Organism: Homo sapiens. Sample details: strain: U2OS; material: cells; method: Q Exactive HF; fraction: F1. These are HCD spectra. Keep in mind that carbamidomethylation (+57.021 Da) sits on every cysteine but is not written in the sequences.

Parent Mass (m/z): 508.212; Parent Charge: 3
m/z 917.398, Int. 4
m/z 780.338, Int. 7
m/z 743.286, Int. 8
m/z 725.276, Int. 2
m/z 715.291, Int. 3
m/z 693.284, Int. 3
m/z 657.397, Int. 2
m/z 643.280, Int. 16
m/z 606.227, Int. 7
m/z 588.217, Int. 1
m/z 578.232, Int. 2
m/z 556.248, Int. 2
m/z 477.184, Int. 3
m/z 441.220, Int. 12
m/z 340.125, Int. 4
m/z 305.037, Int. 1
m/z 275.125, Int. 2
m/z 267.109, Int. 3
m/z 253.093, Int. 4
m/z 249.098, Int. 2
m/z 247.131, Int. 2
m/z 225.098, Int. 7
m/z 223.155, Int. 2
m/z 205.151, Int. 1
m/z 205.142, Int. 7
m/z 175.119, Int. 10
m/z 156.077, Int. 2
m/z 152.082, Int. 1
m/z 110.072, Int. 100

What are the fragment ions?
175.119	y1 +R
441.220	y3 +HE
556.248	y4 +D
643.280	y5 +S
780.338	y6 +H
917.398	y7 +H
693.284	y11++
225.098	b2 +HS
340.125	b3 +D
477.184	b4 +H
606.227	b5 +E
743.286	b6 +H
588.217	b5-H2O
725.276	b6-H2O
578.232	a5
715.291	a6
247.131	int(HH-CO)
249.098	int(HE-H2O)
253.093	int(DH)
267.109	int(HE)
275.125	int(HH)
110.072	H immonium

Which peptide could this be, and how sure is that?
HSDHEHHSDHER, confident

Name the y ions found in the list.
y1, y3, y4, y5, y6, y7 and y11.

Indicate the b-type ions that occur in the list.
b2, b3, b4, b5 and b6.

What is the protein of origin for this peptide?
Zinc transporter ZIP6 (SLC39A6, Q13433), residues 99 to 110.